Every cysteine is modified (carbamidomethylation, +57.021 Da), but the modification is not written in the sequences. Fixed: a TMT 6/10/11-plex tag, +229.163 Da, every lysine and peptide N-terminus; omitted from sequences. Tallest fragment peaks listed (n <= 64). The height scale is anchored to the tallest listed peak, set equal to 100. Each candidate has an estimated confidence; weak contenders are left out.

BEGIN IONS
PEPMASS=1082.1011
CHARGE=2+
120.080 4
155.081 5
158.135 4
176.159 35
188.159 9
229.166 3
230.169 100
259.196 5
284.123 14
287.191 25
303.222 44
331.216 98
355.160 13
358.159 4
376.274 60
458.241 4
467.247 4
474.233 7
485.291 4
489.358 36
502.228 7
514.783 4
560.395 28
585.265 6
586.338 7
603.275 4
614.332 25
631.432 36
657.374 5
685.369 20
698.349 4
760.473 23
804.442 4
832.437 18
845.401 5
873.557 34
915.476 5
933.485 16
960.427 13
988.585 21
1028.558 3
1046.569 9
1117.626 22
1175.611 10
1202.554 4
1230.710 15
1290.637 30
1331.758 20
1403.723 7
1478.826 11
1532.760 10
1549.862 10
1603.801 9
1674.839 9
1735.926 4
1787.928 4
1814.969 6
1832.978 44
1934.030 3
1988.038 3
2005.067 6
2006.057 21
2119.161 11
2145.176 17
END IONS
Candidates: {"TPGEAFTLEDIEAALK": "confident, 99%"}
Mods: only the fixed ones
Elemental formula: C92[13C]8H161N19[15N]2O31
Theoretical neutral mass: 2162.1876 Da
Explained intensity: 82%
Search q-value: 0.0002
Taxon: Nematostella vectensis
Residues the ladder does not order: none
Marked peaks: 376.27 y1+ +K, 489.36 y2+ +L, 560.40 y3+ +A, 631.43 y4+ +A, 760.47 y5+ +E, 873.56 y6+ +I, 988.59 y7+ +D, 1117.63 y8+ +E, 1230.71 y9+ +L, 1331.76 y10+ +T, 1478.83 y11+ +F, 1549.86 y12+ +A, 1735.93 y14+ +GE, 1832.98 y15+ +P, 331.22 b1+ +T, 485.29 b3+ +PG, 614.33 b4+ +E, 685.37 b5+ +A, 832.44 b6+ +F, 933.49 b7+ +T, 1046.57 b8+ +L, 1175.61 b9+ +E, 1290.64 b10+ +D, 1403.72 b11+ +I, 1532.76 b12+ +E, 1603.80 b13+ +A, 1674.84 b14+ +A, 1787.93 b15+ +L, 657.37 y10-H2O++, 1814.97 y15-H2O+, 915.48 b7-H2O+, 1028.56 b8-H2O+, 303.22 a1+, 586.34 a4+, 804.44 a6+, 155.08 int. PG, 284.12 int. PGE, 355.16 int. PGEA, 358.16 int. LED, 502.23 int. PGEAF, 603.28 int. PGEAFT, 120.08 imm(F), 230.17 cleaved tag

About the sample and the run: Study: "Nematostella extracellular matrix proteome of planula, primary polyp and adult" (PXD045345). The sample material stems from Nematostella vectensis. Sample details: material: decellularized mesoglea (extracellular matrix). The sample was digested using trypsin. Analysis was carried out on Q Exactive.